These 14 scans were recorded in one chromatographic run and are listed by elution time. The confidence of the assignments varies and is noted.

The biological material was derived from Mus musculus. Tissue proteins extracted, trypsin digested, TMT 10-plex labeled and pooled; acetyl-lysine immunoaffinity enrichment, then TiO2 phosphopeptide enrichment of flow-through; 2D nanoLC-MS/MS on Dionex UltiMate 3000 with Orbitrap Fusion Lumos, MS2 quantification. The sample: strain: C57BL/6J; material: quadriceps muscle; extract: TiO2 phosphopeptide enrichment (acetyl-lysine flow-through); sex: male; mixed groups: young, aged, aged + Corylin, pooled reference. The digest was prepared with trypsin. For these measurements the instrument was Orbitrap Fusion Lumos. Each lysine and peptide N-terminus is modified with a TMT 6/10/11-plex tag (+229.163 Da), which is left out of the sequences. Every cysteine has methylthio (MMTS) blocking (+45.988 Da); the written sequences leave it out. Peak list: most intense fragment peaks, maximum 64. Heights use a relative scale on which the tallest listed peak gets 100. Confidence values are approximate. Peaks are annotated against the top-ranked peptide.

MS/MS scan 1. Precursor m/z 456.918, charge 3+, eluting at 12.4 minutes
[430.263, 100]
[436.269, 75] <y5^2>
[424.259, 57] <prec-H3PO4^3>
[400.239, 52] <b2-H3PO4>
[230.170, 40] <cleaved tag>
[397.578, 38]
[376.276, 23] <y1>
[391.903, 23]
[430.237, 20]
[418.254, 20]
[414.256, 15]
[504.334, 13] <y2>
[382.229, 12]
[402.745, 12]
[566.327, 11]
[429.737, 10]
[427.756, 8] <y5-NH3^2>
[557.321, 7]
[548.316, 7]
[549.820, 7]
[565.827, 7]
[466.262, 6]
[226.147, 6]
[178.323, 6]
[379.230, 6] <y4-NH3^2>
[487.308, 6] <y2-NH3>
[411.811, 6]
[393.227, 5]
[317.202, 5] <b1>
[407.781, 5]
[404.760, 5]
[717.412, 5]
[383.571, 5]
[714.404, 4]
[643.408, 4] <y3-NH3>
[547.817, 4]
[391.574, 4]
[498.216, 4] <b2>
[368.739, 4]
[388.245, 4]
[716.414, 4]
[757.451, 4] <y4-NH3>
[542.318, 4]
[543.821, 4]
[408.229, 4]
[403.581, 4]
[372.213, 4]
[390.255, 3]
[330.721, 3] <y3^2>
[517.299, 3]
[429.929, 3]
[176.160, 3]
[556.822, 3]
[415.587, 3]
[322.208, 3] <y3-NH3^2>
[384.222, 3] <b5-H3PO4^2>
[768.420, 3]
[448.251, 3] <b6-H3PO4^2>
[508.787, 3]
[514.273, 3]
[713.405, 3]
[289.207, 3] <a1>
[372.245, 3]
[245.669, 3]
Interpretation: ST[+79.9663]PNRQK (80%)

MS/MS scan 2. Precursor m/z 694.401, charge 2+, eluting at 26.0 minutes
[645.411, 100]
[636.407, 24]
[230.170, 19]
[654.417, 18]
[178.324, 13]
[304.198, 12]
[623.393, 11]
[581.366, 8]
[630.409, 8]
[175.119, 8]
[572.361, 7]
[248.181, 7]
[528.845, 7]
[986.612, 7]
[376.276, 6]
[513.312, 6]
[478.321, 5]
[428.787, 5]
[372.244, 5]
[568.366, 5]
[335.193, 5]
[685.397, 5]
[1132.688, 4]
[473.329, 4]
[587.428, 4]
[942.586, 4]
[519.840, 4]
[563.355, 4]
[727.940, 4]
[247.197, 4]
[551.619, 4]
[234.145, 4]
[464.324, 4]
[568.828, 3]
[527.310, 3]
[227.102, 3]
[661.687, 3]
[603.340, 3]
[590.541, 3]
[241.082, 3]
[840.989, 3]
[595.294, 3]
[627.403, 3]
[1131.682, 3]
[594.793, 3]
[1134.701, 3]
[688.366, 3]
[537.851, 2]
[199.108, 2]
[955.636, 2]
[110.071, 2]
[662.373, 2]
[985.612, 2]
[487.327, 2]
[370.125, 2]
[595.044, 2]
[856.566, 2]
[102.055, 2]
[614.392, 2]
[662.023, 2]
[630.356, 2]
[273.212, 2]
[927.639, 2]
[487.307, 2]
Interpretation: no confident match

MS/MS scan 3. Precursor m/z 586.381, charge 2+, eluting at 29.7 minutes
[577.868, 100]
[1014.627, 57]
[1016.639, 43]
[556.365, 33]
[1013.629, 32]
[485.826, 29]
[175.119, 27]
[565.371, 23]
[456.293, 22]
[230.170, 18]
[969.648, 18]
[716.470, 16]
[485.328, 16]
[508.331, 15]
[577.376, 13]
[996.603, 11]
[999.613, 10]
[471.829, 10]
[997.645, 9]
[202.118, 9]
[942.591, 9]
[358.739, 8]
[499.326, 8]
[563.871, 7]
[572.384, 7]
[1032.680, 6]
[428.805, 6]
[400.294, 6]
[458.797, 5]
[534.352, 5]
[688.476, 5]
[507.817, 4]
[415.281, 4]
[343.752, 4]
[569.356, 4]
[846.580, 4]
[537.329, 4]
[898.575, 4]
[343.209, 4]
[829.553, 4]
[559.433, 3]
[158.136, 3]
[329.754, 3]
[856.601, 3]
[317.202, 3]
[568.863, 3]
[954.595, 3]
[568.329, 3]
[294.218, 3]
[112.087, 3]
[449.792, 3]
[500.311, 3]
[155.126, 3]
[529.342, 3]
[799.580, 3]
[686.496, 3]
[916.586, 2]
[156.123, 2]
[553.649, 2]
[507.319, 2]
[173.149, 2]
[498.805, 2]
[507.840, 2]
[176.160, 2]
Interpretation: unassigned

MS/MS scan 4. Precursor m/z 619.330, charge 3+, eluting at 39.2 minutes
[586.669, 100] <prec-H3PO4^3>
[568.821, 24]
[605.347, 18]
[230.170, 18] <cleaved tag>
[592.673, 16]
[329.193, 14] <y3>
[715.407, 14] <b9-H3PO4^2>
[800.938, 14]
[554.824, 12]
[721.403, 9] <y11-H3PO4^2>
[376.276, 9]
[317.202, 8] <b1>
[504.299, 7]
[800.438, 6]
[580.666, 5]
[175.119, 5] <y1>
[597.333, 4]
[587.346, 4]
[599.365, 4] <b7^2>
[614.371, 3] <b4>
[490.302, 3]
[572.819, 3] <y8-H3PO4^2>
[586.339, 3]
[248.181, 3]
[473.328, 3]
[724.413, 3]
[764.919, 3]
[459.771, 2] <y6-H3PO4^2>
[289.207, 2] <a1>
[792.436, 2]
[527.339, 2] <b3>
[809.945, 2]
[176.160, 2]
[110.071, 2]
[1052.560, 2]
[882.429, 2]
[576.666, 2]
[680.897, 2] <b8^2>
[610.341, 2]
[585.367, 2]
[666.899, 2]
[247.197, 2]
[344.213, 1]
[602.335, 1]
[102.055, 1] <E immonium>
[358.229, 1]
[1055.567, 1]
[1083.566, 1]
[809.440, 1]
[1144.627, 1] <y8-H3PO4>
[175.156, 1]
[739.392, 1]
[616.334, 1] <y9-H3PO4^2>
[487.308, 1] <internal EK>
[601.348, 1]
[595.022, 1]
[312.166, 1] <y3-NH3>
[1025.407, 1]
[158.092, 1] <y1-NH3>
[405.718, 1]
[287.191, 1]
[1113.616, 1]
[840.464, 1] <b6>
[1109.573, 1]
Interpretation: SPLSPEKYS[+79.9663]PGR (95%)
Calculated mass: 1854.9647 Da; Cleavages seen: 8 of 11

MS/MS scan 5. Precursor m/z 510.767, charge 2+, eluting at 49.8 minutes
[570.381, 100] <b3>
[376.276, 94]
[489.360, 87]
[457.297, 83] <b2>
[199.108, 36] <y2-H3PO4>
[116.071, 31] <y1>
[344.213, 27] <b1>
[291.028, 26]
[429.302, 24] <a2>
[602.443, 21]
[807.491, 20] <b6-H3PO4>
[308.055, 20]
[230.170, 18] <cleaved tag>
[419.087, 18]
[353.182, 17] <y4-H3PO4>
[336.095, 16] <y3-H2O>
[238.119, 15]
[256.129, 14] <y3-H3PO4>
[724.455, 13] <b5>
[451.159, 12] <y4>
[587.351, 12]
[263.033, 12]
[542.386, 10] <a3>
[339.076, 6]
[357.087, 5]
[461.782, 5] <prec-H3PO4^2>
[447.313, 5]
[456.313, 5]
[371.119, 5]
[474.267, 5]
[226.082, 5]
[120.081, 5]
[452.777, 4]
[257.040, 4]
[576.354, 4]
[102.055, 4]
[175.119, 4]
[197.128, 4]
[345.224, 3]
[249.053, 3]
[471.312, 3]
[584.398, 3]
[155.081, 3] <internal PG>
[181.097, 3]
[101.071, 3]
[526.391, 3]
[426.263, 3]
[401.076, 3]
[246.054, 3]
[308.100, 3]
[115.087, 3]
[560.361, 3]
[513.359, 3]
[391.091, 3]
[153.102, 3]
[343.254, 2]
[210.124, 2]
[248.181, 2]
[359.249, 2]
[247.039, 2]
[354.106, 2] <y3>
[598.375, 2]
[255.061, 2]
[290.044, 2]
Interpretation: NILPGT[+79.9663]P (75%)

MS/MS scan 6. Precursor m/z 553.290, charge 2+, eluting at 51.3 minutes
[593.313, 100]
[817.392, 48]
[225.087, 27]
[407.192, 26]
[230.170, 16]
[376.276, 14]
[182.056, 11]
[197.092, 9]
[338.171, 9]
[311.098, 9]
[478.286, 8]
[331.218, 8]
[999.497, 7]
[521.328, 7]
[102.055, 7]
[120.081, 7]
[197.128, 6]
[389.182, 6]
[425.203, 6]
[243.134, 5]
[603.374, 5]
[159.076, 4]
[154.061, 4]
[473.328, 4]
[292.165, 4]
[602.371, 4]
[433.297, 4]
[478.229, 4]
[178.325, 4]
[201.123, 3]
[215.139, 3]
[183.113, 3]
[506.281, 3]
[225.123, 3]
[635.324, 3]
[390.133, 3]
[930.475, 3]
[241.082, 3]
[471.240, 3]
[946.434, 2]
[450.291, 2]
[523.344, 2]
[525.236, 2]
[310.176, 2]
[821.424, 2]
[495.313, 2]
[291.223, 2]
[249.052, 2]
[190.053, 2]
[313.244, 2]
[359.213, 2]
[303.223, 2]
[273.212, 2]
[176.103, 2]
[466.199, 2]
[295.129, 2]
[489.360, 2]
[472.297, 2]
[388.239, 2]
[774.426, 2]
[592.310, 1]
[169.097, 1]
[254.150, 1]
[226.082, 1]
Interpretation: none found

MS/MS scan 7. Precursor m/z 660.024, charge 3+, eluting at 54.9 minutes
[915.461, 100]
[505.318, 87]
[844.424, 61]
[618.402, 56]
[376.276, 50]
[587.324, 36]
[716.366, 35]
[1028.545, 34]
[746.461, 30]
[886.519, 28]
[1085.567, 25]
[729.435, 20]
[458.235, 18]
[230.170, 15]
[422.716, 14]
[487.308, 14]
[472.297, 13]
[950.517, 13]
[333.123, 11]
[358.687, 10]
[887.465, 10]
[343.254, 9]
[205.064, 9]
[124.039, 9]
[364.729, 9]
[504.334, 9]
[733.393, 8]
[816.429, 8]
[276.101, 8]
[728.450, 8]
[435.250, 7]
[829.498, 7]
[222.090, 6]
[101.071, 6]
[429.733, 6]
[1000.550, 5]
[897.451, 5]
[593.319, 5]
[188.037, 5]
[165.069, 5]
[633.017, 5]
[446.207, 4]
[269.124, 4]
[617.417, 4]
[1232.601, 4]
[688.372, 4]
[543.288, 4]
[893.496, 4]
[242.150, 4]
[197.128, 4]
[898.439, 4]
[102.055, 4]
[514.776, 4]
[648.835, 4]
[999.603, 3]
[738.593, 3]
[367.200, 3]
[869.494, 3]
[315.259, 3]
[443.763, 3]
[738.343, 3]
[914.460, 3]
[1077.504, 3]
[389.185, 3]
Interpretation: no peptide assigned
A peptide near this m/z would explain some peaks: IEDEQALGM[+15.9949]QLQK (3+, m/z 659.69): 376.276 = y1; 472.297 = b2; 504.334 = y2; 587.324 = b3; 617.417 = y3; 716.366 = b4; 844.424 = b5; 915.461 = b6; 1028.545 = b7; 1085.567 = b8; 1232.601 = b9

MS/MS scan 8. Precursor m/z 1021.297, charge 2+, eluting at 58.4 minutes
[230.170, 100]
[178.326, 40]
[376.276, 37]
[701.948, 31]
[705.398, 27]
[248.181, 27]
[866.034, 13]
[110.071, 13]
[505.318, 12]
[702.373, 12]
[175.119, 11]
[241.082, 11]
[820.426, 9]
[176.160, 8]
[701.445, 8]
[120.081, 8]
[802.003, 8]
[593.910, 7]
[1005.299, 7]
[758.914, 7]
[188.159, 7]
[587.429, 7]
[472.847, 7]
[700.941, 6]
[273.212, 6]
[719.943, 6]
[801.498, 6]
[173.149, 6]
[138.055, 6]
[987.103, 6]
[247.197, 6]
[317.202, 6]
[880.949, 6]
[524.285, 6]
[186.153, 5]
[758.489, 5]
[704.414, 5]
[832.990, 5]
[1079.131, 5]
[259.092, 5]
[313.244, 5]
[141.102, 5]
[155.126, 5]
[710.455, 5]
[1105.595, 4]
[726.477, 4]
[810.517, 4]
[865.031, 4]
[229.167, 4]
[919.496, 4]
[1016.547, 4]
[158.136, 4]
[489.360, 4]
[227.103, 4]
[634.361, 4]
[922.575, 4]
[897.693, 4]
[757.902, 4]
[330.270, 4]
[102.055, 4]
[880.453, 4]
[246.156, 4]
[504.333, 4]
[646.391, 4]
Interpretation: unassigned

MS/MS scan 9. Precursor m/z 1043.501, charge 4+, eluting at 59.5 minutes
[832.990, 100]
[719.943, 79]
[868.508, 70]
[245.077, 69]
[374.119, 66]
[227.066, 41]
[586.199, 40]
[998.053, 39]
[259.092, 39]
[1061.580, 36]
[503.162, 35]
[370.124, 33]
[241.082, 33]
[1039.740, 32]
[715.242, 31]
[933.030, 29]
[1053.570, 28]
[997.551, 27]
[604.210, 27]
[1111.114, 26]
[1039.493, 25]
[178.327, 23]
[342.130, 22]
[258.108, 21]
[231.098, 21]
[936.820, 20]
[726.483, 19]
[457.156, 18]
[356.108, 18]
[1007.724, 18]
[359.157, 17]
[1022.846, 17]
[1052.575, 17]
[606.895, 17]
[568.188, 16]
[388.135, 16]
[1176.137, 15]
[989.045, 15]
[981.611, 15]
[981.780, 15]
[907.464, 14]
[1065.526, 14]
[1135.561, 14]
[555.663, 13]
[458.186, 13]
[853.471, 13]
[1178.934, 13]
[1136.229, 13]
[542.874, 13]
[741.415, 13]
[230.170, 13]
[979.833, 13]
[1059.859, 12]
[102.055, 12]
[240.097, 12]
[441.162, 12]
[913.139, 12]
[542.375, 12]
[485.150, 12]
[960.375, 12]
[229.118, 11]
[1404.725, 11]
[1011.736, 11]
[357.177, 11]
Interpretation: unassigned

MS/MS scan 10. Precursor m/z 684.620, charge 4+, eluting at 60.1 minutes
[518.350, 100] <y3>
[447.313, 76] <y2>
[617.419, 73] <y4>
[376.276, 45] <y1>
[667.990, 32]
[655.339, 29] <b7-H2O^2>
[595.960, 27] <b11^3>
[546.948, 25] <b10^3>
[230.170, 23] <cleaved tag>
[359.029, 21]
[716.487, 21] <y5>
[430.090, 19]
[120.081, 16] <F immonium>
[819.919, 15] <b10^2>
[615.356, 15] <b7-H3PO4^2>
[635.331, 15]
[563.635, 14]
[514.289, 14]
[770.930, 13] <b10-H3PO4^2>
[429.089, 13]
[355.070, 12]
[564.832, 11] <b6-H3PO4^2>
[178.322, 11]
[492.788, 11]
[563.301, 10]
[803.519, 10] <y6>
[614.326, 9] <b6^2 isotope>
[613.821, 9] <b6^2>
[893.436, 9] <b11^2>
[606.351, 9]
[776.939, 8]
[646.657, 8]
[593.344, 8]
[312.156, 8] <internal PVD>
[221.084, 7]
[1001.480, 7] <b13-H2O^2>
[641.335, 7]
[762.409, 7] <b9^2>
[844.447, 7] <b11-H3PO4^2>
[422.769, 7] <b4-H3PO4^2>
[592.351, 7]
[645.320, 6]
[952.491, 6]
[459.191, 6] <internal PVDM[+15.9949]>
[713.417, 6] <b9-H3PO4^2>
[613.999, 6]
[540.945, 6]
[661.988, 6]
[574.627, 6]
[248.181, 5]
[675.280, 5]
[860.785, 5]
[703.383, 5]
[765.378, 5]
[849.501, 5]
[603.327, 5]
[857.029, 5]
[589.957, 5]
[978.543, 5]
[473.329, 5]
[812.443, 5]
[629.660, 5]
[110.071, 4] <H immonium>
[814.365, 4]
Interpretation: SKTS[+79.9663]FHTPVDM[+15.9949]FSVVAAK (45%) / S[+79.9663]KTSFHTPVDM[+15.9949]FSVVAAK (35%) / SKT[+79.9663]SFHTPVDM[+15.9949]FSVVAAK (15%)
Positional isomers that this scan does not fully resolve.

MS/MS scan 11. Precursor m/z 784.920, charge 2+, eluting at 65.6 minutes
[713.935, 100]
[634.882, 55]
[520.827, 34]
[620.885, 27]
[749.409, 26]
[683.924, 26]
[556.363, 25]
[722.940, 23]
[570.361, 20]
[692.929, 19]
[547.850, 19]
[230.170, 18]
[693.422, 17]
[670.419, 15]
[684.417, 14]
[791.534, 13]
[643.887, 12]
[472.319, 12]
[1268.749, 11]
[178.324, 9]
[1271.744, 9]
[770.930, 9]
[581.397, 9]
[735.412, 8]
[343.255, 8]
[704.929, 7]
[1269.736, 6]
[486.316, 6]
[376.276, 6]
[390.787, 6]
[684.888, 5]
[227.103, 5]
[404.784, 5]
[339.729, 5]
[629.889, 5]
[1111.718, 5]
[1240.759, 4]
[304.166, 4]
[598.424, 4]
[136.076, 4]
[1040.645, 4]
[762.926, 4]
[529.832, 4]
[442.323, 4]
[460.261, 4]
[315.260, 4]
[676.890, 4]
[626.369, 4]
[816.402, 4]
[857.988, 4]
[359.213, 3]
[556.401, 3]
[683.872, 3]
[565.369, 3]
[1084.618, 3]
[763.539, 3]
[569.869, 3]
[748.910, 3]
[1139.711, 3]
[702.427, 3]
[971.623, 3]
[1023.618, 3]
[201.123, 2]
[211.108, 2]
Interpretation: none found

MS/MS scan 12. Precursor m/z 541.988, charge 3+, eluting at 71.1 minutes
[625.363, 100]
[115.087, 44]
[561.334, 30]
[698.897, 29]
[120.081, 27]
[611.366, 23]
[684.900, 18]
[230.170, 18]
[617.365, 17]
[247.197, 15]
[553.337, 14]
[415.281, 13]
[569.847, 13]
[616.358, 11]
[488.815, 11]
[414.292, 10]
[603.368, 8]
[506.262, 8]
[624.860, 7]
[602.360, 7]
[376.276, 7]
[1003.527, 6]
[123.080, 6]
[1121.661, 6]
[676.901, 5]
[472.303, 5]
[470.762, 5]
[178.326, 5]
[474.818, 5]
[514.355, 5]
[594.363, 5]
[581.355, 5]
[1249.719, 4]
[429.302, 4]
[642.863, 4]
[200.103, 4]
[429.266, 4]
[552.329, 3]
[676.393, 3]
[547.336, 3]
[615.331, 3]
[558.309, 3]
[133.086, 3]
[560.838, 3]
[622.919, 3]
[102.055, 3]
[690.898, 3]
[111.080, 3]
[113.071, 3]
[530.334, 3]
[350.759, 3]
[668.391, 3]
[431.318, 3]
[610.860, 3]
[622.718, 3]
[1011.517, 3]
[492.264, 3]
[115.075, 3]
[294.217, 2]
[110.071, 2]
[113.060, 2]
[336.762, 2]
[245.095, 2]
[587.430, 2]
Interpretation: not identified

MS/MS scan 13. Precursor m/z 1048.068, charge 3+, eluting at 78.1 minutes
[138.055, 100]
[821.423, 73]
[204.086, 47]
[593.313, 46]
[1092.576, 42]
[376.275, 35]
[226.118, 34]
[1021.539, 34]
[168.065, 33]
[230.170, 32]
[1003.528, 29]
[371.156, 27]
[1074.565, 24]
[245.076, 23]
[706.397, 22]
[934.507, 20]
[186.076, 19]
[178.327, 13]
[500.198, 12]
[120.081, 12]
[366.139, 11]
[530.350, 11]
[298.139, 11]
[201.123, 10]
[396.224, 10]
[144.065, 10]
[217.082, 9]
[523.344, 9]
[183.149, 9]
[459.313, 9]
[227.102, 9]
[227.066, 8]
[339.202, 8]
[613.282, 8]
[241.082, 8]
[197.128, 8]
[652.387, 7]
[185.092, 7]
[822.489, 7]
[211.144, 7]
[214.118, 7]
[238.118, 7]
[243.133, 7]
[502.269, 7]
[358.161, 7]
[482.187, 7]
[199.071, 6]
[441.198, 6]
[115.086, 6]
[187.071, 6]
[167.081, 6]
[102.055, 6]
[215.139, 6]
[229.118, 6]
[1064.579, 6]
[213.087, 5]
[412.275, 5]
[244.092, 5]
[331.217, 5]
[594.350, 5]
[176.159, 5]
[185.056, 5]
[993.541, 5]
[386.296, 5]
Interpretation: no peptide assigned

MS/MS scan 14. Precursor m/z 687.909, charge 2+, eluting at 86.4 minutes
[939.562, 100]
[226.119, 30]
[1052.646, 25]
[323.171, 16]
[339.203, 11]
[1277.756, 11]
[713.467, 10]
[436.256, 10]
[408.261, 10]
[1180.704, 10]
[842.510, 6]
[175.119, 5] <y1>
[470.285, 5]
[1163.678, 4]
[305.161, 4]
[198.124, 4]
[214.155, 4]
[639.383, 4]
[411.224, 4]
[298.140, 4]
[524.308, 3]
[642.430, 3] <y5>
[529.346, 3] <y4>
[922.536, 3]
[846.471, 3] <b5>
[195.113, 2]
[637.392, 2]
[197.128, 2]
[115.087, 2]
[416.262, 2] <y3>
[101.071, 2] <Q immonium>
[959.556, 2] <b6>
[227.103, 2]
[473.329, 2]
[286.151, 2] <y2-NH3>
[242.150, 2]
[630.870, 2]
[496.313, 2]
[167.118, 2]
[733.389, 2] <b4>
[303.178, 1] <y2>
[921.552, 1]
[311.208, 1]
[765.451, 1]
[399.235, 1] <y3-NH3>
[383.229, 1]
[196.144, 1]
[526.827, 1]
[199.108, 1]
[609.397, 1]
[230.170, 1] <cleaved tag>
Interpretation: TRDMLLLQR (90%)
Calculated mass: 1373.8016 Da; Cleavages seen: 5 of 8